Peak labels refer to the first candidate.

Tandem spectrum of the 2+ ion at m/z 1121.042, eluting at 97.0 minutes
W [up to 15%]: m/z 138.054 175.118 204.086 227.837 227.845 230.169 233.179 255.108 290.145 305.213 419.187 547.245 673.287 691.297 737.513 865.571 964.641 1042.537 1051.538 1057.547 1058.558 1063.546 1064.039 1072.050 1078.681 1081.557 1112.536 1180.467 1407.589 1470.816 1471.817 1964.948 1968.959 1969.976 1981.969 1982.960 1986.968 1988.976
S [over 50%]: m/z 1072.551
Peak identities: 175.118 = y1 +R, 290.145 = y2 +D, 419.187 = y3 +E, 547.245 = y4 +Q, 737.513 = b1 +(tmtpro)-K(tmtpro), 865.571 = b2 +Q, 964.641 = b3 +V, 1078.681 = b4 +N, 1470.816 = b7 +YND, 673.287 = y6-H3PO4, 1072.050 = precursor-H3PO4 2+, 1112.536 = precursor-NH3 2+, 305.213 = whole tag, 1471.817 = b7 isotope
Peptide call: (tmtpro)-K(tmtpro)QVNYNDGS(ph)QEDR
Match confidence: very strong
Elemental formula: C78[13C]14H148N23[15N]4O35P | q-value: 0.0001 | From protein: Chromodomain-helicase-DNA-binding protein 4 (CHD4, Q14839) | Residues: 1341-1353 | Precursor neutral mass: 2240.069 Da

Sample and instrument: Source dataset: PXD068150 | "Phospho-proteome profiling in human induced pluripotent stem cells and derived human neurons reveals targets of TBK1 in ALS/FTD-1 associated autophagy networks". Species: Homo sapiens. Conditions of this sample: method: TMTpro 18-plex, Orbitrap HCD MS2. Digest: trypsin. How were the ions fragmented? By HCD.